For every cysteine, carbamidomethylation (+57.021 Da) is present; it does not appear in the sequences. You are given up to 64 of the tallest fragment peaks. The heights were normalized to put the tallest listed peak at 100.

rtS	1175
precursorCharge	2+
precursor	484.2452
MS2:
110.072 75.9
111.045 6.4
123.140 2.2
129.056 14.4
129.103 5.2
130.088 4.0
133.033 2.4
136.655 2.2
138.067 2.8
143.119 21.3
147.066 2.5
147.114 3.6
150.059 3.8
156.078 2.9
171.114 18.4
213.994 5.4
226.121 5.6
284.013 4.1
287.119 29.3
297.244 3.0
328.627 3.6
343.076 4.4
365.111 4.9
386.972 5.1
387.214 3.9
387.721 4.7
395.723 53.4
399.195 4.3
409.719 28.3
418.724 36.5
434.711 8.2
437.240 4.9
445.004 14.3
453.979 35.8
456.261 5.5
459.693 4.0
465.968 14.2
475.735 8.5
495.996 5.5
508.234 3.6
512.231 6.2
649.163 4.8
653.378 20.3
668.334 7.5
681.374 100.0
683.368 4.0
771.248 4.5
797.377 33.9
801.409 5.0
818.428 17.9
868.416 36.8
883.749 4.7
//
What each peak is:
110.072	immonium H
143.119	a2
150.059	y1
171.114	b2
226.121	int(PQ)
287.119	y2
399.195	y6^2+
409.719	b7^2+
434.711	y7^2+
456.261	b4
475.735	prec-17^2+
512.231	y4
653.378	a6
668.334	y5
681.374	b6
797.377	y6
801.409	b7-17
818.428	b7
868.416	y7
Candidate sequences:
1. VAERPQHM 99%
Modified residues: none; Matched intensity: 61%; Source protein: Ribonucleoside-diphosphate reductase large subunit (RRM1, P23921); Position in protein: 163-170; Organism: Homo sapiens; Measured neutral mass: 966.476 Da; Order taken from the database: P5-Q6

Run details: The sample derives from Homo sapiens. The fragments were produced by HCD.